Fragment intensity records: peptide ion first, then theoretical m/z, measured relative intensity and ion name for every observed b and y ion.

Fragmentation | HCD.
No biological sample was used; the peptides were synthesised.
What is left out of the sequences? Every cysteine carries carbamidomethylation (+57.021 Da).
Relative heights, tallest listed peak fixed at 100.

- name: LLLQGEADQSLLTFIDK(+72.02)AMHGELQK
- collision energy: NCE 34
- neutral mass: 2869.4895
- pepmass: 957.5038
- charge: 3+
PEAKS
147.113 : 26 [y1]
227.175 : 100 [b2]
275.171 : 9 [y2]
340.259 : 8 [b3]
574.320 : 16 [y5]
671.345 : 8 [y11²⁺]
711.378 : 34 [y6]
842.419 : 13 [y7]
851.945 : 12 [y14²⁺]
913.456 : 20 [y8]
1113.572 : 29 [y9]
1202.097 : 12 [y21²⁺]
1228.599 : 36 [y10]
1341.683 : 27 [y11]
1488.752 : 38 [y12]
1589.799 : 40 [y13]
1702.883 : 23 [y14]

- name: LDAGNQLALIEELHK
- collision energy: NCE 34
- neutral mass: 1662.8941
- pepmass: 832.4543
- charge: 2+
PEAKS
147.113 : 10 [y1]
229.118 : 46 [b2]
284.172 : 52 [y2]
300.155 : 14 [b3]
357.177 : 4 [b4]
397.256 : 22 [y3]
471.220 : 12 [b5]
526.298 : 20 [y4]
599.278 : 21 [b6]
655.341 : 37 [y5]
712.362 : 3 [b7]
768.425 : 48 [y6]
783.400 : 4 [b8]
881.509 : 50 [y7]
896.484 : 3 [b9]
952.546 : 100 [y8]
1065.630 : 53 [y9]
1193.689 : 15 [y10]
1307.732 : 5 [y11]
1364.753 : 11 [y12]
1435.790 : 5 [y13]

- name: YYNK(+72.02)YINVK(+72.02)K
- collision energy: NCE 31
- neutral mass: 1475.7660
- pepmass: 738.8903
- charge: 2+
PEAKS
147.113 : 43 [y1]
327.134 : 48 [b2]
347.229 : 100 [y2]
441.177 : 21 [b3]
446.297 : 24 [y3]
518.805 : 2 [y7²⁺]
560.340 : 68 [y4]
575.827 : 2 [y8²⁺]
641.293 : 24 [b4]
657.359 : 2 [y9²⁺]
673.424 : 56 [y5]
804.356 : 5 [b5]
836.488 : 77 [y6]
917.440 : 1 [b6]
1031.483 : 1 [b7]
1036.604 : 27 [y7]
1130.552 : 3 [b8]
1150.647 : 54 [y8]
1313.710 : 7 [y9]

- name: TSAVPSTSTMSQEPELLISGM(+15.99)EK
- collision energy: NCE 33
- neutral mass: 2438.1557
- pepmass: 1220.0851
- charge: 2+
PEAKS
147.113 : 11 [y1]
189.087 : 19 [b2]
260.124 : 100 [b3]
276.155 : 12 [y2]
359.193 : 23 [b4]
480.212 : 20 [y4]
567.244 : 60 [y5]
680.328 : 33 [y6]
793.412 : 16 [y7]
1132.592 : 43 [y10]
1261.634 : 17 [y11]

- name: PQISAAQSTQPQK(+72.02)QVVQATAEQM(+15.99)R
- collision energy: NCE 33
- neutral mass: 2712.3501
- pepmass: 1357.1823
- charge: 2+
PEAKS
175.119 : 30 [y1]
226.119 : 100 [b2]
339.203 : 37 [b3]
426.235 : 31 [b4]
497.272 : 15 [b5]
568.309 : 28 [b6]
696.367 : 19 [b7]
751.340 : 20 [y6]
822.377 : 22 [y7]
851.433 : 13 [y14²⁺]
950.436 : 22 [y8]
1012.506 : 19 [b10]
1701.859 : 23 [y14]

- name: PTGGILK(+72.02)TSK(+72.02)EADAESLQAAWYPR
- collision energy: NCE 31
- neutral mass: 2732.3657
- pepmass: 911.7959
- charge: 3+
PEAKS
175.119 : 48 [y1]
272.172 : 100 [y2]
313.151 : 5 [b4]
382.198 : 3 [y6²⁺]
426.235 : 23 [b5]
435.235 : 25 [y3]
539.319 : 13 [b6]
621.314 : 15 [y4]
664.359 : 3 [b12²⁺]
692.352 : 13 [y5]
739.435 : 31 [b7]
763.389 : 31 [y6]
840.483 : 32 [b8]
1004.531 : 6 [y8]
1021.518 : 10 [b19²⁺]
1091.563 : 26 [y9]
1220.606 : 53 [y10]
1239.629 : 3 [y21²⁺]
1291.643 : 4 [y11]
1327.710 : 1 [b12]
1406.670 : 14 [y12]
1477.707 : 3 [y13]
1642.817 : 2 [b15]

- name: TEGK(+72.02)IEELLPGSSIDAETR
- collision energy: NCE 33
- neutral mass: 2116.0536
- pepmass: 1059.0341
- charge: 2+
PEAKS
175.119 : 9 [y1]
231.098 : 3 [b2]
276.167 : 7 [y2]
288.119 : 2 [b3]
405.209 : 1 [y3]
476.246 : 14 [y4]
488.235 : 10 [b4]
591.273 : 2 [y5]
601.319 : 3 [b5]
791.389 : 2 [y7]
859.404 : 3 [b7]
878.421 : 3 [y8]
935.443 : 4 [y9]
972.488 : 4 [b8]
1032.496 : 100 [y10]
1145.580 : 22 [y11]
1258.664 : 12 [y12]
1387.706 : 9 [y13]
1516.749 : 16 [y14]
1629.833 : 8 [y15]

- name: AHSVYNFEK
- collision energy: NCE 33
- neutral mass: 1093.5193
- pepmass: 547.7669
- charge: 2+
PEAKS
147.113 : 27 [y1]
209.103 : 100 [b2]
276.155 : 9 [y2]
296.135 : 17 [b3]
395.204 : 3 [b4]
423.224 : 14 [y3]
512.248 : 23 [y8²⁺]
537.267 : 12 [y4]
558.267 : 4 [b5]
672.310 : 12 [b6]
700.330 : 18 [y5]
799.398 : 12 [y6]
886.430 : 69 [y7]